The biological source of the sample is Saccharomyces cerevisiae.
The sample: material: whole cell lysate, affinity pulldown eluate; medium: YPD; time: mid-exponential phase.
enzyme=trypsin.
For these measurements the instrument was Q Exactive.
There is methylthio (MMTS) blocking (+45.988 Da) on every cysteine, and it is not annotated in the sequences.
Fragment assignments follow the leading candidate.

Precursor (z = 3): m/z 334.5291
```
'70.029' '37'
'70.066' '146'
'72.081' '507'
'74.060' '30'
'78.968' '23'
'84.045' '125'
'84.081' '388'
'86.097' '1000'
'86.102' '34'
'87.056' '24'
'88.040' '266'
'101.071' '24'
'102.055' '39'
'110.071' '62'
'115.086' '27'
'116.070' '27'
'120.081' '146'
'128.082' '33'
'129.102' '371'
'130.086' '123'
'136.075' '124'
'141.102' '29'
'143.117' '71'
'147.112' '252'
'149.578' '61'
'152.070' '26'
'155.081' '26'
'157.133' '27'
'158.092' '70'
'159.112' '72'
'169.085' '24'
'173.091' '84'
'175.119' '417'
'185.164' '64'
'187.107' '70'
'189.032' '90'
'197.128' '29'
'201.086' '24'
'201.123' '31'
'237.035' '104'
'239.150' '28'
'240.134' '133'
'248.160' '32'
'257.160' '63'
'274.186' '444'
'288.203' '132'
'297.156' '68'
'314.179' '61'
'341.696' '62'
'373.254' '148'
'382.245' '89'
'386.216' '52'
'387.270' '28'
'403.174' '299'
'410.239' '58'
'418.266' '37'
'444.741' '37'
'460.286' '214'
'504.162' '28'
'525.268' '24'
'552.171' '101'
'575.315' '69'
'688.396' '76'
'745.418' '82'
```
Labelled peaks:
* 86.10 = immonium L/I
* 72.08 = immonium V
* 274.19 = y2
* 175.12 = y1
* 84.08 = immonium K-NH3
* 88.04 = immonium D
* 460.29 = y4
* 373.25 = y3
* 120.08 = b2-H2O²⁺
* 240.13 = b2-NH3
* 84.05 = immonium Q-NH3
* 745.42 = y7
* 688.40 = y6
* 159.11 = internal SV-CO
* 158.09 = y1-NH3
* 187.11 = internal SV
* 575.32 = y5
* 297.16 = b3-NH3
* 257.16 = b2
* 314.18 = b3
* 410.24 = b4-NH3
* 239.15 = b2-H2O
* 101.07 = a1
* 525.27 = b5-NH3
ID: QKGIDSVVR
How sure: 0.99
Modifications: none
Molecular formula: C42H76N14O14
Calculated monoisotopic mass: 1000.5665 Da
Precursor mass error: -1.1 ppm
Measured neutral mass: 1000.565 Da
Residues the ladder does not order: Q1-K2